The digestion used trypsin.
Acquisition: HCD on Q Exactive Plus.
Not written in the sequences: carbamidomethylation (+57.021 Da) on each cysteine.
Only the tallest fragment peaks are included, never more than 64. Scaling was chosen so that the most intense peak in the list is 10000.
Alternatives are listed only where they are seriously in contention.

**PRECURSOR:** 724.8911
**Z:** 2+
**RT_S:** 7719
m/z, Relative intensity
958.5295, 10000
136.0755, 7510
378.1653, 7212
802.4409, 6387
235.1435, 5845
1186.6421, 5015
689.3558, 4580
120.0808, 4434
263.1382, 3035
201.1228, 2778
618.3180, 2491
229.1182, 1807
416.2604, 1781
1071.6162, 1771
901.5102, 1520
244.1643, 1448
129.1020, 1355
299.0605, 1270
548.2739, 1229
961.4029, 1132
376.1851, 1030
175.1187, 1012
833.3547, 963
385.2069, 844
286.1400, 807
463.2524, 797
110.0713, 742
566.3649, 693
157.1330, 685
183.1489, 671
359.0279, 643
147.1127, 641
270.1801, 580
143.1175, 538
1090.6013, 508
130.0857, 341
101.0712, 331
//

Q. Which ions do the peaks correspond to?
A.
y1	175.1187
y3	416.2604
y5	618.3180
y6	689.3558
y7	802.4409
y8	901.5102
y9	958.5295
y10	1071.6162
y11	1186.6421
b2	263.1382
b3	378.1653
b5	548.2739
a2	235.1435
internal DI-CO	201.1228
internal DI	229.1182
internal IGV	270.1801
internal DIG	286.1400
internal VDIG	385.2069
immonium Q	101.0712
immonium Y	136.0755

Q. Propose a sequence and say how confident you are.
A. YVDIGVLASDLQR
Match probability: 0.99

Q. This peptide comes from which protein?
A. Nuclear valosin-containing protein-like (NVL, O15381), residues 29 to 41.